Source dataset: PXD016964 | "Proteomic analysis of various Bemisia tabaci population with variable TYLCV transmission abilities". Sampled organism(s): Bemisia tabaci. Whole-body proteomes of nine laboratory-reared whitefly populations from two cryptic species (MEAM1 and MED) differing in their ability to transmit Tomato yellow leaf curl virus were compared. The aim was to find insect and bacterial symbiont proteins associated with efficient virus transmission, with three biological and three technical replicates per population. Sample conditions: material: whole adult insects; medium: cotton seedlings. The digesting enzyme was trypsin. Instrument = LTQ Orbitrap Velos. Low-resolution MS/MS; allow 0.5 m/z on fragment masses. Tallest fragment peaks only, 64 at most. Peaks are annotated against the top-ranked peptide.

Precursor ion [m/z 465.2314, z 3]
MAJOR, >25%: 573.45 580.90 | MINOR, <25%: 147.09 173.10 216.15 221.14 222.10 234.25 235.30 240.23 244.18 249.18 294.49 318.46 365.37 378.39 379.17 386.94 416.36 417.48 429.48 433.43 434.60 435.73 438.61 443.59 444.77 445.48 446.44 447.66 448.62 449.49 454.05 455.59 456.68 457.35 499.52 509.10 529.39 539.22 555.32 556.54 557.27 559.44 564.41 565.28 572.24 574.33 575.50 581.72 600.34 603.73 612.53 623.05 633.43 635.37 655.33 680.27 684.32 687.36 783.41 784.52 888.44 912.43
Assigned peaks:
  234.25 y(2) +SK
  888.44 y(8)
  444.77 y(8)++
  573.45 y(10)++ +EK
  623.05 y(11)++ +V
  249.18 b(2) +C(mmts)V
  580.90 b(10)++
  216.15 y(2)-H2O
  687.36 y(6)-NH3
  564.41 y(10)-H2O++
  221.14 a(2)
Sequences that fit: {"C(mmts)VEKPSNKLDSK": "very high, 99%"}
Modifications: methylthio (MMTS) blocking on C1
Monoisotopic mass: 1392.6741 Da
Explained intensity: 54%
Bond coverage: 4 of 11
Species: Bemisia tabaci
Observed mass: 1392.672 Da
Order not shown by the fragments: E3-K4, P5-D10, S11-K12